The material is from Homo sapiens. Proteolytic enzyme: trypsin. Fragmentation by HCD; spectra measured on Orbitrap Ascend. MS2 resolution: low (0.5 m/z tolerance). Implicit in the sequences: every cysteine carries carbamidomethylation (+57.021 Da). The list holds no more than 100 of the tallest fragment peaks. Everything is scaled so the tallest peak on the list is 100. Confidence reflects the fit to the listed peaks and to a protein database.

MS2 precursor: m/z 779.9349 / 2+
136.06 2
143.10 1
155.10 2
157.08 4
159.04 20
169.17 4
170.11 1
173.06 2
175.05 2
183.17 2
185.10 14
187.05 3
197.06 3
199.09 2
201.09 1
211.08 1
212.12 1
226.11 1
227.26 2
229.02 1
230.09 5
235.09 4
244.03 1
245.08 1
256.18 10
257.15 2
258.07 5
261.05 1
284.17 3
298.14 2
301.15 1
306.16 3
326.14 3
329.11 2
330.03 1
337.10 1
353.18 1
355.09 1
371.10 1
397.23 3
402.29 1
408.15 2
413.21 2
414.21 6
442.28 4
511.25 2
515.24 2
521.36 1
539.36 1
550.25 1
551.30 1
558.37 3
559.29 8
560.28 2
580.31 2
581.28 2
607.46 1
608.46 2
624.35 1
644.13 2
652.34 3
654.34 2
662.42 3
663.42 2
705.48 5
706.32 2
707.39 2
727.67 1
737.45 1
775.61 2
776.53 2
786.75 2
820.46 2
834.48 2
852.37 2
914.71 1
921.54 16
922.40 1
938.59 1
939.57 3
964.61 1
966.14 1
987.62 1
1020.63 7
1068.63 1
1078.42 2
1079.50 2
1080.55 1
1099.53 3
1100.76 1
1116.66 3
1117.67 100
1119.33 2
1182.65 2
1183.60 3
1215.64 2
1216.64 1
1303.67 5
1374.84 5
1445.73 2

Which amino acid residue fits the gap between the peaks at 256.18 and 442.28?
Delta = 186.10; match: tryptophan (W) (residue mass 186.08).

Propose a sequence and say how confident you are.
IAAWPVSEFFLIR[+10.0083]
Est. probability: 99%

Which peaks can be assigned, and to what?
ion	m/z
a_2+	157.08
W immonium	159.04
y_1+ or b_2+	185.10
b_3+	256.18
y_2+	298.14
a_4+	414.21
b_4+	442.28
y_4+	558.37
y_9++	559.29
y_10++	652.34
y_5+	705.48
y_5+ iso1	706.32
y_6+	834.48
y_7+	921.54
y_7+ iso1	922.40
y_8+	1020.63
y_9+	1117.67
y_10+	1303.67

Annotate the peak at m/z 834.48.
Assignment for m/z 834.48: y_6+, i.e. the last 6 residues (EFFLIR), charge 1+.

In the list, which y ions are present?
y2, y4, y5, y6, y7, y8, y9 and y10.

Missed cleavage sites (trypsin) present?
Missed cleavages: none.